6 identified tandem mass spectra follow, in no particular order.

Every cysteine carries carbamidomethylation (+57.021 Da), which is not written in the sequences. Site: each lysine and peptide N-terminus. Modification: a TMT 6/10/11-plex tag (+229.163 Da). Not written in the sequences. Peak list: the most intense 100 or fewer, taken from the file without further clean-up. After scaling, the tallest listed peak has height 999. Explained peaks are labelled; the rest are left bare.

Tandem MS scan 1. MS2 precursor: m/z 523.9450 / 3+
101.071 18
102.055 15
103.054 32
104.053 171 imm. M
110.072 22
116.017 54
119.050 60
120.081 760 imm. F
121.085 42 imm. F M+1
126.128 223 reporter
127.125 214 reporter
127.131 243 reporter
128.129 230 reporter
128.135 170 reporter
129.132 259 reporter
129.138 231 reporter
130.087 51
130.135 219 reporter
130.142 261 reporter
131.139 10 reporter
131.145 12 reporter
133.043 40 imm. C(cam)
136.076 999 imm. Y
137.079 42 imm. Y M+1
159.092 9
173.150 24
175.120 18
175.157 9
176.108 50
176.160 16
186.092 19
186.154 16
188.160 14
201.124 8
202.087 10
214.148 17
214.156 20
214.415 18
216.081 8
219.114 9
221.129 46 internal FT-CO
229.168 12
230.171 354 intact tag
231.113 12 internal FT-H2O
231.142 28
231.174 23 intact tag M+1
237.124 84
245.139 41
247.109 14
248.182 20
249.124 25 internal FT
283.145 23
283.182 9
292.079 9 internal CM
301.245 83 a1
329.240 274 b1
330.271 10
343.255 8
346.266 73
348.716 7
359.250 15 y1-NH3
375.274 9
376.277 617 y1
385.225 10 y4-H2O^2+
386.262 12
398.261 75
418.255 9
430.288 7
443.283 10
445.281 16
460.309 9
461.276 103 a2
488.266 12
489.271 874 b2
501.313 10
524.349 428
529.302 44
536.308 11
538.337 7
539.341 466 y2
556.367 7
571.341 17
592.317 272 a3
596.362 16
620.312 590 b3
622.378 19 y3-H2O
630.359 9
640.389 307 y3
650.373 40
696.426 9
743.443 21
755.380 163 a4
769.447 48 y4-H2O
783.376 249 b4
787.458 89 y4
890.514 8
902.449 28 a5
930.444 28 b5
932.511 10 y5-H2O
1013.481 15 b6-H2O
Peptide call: VCMYFTYK
P(correct): 99%
Bond coverage: 7 of 7; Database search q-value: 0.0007; Measured neutral mass: 1568.813 Da

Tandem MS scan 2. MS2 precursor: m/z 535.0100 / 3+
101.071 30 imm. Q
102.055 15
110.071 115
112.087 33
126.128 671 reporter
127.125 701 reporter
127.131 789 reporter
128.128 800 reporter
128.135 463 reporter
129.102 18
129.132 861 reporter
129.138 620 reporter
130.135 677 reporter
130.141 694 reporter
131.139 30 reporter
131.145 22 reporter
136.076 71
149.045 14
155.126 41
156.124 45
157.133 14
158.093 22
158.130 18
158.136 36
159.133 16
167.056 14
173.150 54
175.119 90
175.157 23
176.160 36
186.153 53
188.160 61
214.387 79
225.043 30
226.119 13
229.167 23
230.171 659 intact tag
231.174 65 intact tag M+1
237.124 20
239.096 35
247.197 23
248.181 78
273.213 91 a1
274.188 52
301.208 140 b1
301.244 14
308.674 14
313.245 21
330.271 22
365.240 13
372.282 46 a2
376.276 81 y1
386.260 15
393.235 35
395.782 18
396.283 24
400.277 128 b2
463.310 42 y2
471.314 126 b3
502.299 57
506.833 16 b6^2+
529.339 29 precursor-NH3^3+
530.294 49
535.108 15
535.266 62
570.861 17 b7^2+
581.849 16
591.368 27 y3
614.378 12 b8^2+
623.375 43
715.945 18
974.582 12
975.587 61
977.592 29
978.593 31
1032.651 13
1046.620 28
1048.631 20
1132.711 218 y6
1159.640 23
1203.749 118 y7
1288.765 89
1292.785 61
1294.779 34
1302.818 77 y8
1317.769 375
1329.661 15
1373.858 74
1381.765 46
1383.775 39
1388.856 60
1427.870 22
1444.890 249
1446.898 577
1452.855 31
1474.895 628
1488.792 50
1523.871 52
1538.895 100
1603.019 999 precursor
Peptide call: AVAPSKQSK
P(correct): 99%
Bond coverage: 6 of 8; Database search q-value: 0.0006; Measured neutral mass: 1602.008 Da

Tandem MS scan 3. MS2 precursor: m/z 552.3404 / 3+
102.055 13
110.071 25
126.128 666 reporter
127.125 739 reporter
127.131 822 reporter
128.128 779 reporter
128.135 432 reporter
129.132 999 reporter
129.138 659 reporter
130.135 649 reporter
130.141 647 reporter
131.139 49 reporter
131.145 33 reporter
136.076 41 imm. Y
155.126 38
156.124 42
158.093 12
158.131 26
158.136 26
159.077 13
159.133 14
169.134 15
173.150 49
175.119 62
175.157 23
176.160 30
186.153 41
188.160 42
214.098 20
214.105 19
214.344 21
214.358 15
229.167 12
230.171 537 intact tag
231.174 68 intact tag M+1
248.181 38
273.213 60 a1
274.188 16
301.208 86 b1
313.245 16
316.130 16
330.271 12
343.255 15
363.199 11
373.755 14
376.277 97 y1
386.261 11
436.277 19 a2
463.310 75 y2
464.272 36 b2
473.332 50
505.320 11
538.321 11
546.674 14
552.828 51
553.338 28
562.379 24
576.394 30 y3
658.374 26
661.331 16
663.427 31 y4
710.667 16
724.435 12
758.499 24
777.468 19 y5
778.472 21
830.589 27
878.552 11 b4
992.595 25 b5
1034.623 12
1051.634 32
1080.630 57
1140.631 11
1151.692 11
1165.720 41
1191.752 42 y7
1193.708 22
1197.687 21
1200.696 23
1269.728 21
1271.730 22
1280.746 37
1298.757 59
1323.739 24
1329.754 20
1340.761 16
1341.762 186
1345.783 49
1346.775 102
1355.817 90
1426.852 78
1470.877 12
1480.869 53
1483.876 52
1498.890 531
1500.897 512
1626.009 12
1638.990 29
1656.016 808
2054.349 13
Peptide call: AYGKNSLSK
P(correct): 90%
Bond coverage: 7 of 8; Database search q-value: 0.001; Measured neutral mass: 1653.999 Da

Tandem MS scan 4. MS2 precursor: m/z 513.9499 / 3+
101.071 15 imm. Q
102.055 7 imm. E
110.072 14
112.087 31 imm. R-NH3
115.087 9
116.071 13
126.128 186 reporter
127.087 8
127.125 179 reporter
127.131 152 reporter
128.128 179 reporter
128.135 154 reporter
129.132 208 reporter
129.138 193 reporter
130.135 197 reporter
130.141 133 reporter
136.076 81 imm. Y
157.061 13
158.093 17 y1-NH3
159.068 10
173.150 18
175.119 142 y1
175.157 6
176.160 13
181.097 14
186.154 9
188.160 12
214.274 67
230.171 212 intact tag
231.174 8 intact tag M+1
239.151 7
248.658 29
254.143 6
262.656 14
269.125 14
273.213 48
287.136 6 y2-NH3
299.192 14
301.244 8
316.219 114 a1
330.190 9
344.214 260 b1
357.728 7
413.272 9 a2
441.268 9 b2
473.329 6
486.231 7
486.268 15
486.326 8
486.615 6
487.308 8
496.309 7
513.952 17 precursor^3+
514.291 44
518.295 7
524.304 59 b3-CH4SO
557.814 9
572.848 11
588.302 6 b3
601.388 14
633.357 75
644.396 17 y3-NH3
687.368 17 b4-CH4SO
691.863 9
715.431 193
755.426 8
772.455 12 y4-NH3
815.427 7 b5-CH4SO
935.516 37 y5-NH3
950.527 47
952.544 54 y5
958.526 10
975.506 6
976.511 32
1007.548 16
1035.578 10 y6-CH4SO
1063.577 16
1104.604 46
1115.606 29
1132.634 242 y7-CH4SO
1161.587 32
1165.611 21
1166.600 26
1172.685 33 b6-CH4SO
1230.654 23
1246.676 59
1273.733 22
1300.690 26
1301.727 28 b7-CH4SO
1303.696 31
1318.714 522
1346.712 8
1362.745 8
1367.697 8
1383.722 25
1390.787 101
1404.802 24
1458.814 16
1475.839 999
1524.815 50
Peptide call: NPM[Oxidation]YQKER
P(correct): 90%
Bond coverage: 4 of 7; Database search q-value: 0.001; Measured neutral mass: 1538.828 Da

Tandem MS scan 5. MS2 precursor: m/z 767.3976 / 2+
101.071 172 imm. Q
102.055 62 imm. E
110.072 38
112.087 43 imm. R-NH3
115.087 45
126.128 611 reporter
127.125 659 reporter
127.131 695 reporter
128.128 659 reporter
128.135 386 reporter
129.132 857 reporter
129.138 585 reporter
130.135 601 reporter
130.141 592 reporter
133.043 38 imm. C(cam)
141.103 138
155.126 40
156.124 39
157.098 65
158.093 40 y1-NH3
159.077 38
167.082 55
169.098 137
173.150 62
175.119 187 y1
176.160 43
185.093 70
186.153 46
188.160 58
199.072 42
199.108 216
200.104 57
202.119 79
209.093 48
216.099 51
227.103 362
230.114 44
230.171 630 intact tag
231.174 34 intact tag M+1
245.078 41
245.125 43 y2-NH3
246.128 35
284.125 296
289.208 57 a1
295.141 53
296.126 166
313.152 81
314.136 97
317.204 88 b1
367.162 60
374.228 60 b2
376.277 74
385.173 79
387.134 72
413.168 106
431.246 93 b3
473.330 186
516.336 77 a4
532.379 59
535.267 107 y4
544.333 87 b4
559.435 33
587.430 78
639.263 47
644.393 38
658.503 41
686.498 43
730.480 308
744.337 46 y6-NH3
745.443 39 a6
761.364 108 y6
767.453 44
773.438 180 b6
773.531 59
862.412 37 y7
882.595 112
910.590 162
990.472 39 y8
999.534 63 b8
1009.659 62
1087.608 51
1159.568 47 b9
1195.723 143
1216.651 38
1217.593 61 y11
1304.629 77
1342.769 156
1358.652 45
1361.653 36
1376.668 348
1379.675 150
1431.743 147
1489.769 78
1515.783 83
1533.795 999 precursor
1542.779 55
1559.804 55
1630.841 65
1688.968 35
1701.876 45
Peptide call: SGGLQTPECLSR
P(correct): 90%
Bond coverage: 9 of 11; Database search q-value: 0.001; Measured neutral mass: 1532.781 Da

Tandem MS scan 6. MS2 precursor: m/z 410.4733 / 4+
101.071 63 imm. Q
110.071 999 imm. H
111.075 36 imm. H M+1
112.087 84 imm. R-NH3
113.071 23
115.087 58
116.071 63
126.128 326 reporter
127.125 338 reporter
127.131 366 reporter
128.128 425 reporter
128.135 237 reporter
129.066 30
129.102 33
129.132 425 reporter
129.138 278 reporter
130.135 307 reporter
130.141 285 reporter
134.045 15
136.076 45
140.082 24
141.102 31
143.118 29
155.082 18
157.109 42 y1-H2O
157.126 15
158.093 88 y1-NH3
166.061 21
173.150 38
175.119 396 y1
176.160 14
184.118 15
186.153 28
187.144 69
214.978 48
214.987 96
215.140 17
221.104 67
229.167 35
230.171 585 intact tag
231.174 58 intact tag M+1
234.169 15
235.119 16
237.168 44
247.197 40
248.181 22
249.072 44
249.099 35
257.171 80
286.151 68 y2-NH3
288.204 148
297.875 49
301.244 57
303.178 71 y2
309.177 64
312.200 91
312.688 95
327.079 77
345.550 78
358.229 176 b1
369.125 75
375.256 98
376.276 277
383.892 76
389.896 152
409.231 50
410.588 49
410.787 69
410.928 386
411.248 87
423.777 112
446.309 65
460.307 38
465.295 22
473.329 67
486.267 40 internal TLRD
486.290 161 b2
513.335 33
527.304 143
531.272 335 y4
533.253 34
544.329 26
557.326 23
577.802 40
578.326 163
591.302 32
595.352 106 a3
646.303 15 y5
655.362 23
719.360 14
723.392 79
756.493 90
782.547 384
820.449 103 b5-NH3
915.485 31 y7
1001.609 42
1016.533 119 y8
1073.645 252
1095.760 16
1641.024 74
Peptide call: QQHTLRDPMQR
P(correct): 99%
Bond coverage: 8 of 10; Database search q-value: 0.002; Measured neutral mass: 1637.864 Da

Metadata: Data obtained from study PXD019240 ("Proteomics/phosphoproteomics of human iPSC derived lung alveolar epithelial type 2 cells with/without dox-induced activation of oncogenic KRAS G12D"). Sample organism: Homo sapiens. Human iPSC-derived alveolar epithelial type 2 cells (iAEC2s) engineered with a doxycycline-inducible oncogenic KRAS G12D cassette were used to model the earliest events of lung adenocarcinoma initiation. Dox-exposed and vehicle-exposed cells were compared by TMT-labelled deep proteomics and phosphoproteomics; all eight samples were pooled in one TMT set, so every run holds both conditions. The proteins were cleaved with trypsin. The mass spectrometer was Q Exactive HF-X. Fragment peaks have been charge-reduced to 1+ wherever their charge could be determined.